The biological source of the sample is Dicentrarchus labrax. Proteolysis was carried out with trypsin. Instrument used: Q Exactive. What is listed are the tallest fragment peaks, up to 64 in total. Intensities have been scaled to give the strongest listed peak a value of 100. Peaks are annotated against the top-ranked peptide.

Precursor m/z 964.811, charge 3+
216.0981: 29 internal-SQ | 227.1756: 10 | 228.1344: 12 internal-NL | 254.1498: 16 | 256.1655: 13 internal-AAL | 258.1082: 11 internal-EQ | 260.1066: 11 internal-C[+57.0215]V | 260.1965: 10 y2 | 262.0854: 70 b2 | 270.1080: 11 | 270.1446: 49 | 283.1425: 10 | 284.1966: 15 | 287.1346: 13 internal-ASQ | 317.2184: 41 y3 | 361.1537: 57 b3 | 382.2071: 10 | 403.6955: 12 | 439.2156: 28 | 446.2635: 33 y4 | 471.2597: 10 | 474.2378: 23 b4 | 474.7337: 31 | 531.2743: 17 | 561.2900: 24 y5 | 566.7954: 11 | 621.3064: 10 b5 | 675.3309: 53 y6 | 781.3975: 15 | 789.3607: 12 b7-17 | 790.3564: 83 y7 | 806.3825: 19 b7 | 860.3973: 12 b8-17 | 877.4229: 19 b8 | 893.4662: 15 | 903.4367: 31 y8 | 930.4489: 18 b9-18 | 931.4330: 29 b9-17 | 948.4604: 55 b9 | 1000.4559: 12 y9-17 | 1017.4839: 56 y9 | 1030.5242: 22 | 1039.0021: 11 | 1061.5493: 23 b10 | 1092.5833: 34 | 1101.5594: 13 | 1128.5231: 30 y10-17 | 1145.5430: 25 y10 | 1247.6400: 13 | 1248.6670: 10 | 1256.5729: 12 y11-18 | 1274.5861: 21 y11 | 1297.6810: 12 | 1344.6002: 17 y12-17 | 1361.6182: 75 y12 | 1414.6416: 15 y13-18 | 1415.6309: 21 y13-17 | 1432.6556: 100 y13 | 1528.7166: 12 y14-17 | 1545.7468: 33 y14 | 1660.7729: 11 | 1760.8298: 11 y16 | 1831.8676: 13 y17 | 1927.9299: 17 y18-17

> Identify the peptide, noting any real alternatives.
TC[+57.0215]VLFNAAALASQIASEQNLDNDEGLK
Match probability: 99%

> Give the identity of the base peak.
Peak m/z 1432.6556 -> y13: the last 13 residues (ASEQNLDNDEGLK), charge 1+.